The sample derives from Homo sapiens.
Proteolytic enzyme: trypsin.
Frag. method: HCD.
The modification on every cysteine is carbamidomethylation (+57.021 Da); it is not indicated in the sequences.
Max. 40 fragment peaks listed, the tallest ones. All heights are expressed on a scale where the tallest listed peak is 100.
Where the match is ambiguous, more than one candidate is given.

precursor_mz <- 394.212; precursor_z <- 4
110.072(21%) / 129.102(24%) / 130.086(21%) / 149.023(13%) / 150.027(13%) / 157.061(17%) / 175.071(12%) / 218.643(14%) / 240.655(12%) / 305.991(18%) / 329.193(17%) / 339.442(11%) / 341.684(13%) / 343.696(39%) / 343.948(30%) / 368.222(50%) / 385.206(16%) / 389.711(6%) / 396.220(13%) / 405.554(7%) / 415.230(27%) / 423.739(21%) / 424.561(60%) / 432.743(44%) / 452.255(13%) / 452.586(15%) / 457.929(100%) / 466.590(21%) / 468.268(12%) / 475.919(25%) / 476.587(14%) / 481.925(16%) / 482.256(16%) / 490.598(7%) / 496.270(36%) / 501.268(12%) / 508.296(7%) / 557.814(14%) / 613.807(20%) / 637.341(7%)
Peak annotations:
329.193,y3
368.222,y6++
432.743,y7++
501.268,y8++
557.814,y9++
457.929,y11+++
343.696,y11++++
496.270,y12+++
468.268,y4-NH3
423.739,y7-H2O++
175.071,a2
389.711,prec-H2O++++
508.296,internal-TRLH
110.072,imm(H)
343.948,y11++++ M+1
Peptide matches: {"SDTRLHELHRGPR": 0.99}
Elemental formula: C65H108N26O20
Explained intensity: 49%
From protein: Lck-interacting transmembrane adapter 1 (LIME1, Q9H400)
Taxon: Homo sapiens